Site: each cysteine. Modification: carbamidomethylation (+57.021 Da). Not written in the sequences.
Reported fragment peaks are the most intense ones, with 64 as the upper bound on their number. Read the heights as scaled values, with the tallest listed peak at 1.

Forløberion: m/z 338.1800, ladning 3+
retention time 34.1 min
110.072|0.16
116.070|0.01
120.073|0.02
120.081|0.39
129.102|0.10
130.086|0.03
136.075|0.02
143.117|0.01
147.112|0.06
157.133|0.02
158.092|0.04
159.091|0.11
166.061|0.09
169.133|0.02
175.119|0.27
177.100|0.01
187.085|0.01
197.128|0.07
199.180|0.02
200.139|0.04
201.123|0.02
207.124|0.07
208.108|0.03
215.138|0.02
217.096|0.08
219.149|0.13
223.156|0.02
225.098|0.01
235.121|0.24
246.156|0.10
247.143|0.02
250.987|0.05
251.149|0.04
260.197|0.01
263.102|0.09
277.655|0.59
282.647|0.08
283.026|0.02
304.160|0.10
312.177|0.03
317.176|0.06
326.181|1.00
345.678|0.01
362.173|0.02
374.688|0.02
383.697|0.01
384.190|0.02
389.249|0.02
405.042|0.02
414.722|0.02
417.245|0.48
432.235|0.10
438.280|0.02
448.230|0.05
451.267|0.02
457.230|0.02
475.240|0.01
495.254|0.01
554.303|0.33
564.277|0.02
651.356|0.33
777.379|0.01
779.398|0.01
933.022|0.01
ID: VFDPHLER
Estimated confidence: 90%
Modifications: none | Error: +4.3 ppm | Matched intensity: 75% | Bonds covered: 7 of 7 | Organism: Homo sapiens | Precursor neutral mass: 1011.518 Da
Peak labels: imm. H = 110.072 | imm. F = 120.081 | y1-NH3 = 158.092 | y1 = 175.119 | internal PH-CO = 207.124 | a2 = 219.149 | internal HL-CO = 223.156 | internal PH = 235.121 | b2 = 247.143 | internal HL = 251.149 | internal FD = 263.102 | y4++ = 277.655 | y2 = 304.160 | y5-H2O++ = 317.176 | y5++ = 326.181 | b3 = 362.173 | y6-H2O++ = 374.688 | y6++ = 383.697 | y3 = 417.245 | y7++ = 457.230 | y4 = 554.303 | y5 = 651.356

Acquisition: Sample species: Homo sapiens. The proteins had been digested by trypsin. Ion dissociation was performed by HCD.